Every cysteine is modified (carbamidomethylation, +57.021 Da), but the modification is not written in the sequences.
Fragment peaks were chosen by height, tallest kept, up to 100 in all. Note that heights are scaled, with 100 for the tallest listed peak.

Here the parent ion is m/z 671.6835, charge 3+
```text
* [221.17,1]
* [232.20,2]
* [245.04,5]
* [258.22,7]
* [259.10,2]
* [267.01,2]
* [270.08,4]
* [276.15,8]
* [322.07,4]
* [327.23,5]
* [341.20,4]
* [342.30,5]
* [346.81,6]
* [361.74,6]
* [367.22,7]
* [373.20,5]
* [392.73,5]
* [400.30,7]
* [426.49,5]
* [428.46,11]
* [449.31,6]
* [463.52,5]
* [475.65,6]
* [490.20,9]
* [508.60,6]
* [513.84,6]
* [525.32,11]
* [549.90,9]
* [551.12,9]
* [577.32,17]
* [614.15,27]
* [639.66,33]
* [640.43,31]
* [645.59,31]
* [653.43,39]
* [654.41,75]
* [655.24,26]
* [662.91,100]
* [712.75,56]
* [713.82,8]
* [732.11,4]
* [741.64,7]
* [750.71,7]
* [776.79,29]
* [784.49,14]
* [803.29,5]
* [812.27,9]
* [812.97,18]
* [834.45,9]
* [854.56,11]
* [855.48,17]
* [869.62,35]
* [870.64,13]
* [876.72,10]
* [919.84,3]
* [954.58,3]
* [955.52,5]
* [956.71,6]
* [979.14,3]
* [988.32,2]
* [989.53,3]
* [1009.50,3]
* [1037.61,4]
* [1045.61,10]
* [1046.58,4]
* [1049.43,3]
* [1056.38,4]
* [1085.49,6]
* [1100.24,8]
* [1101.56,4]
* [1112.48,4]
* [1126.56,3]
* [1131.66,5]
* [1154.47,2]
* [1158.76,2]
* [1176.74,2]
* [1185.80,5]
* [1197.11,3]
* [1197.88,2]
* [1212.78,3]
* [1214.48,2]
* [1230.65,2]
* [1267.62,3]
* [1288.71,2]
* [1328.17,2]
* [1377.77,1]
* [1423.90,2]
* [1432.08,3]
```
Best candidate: SSSEAKPTSLGLAGGHKETR
Reliability: almost certain
Modifications: none
Precursor mass error: -0.0 ppm
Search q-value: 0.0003
Taxon: Homo sapiens
Observed mass: 2012.029 Da
What each peak is:
ion	m/z
y2	276.15
b4-H2O	373.20
y8 2+	428.46
y5-NH3	653.43
y14 2+	712.75
y15 2+	776.79
y7	784.49
y16 2+	812.27
y8	855.48
b18 2+	869.62
y17 2+	876.72
b11	1045.61
b11 13C	1046.58
b12	1158.76
y14	1423.90

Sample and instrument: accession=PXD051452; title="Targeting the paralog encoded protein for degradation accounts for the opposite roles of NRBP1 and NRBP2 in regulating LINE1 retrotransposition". Organism: Homo sapiens. Recorded for this sample: strain: MCF-7; material: cells; extract: immunoprecipitate, in-gel trypsin digest. Protease: trypsin. Fragment tolerance: 0.5 m/z.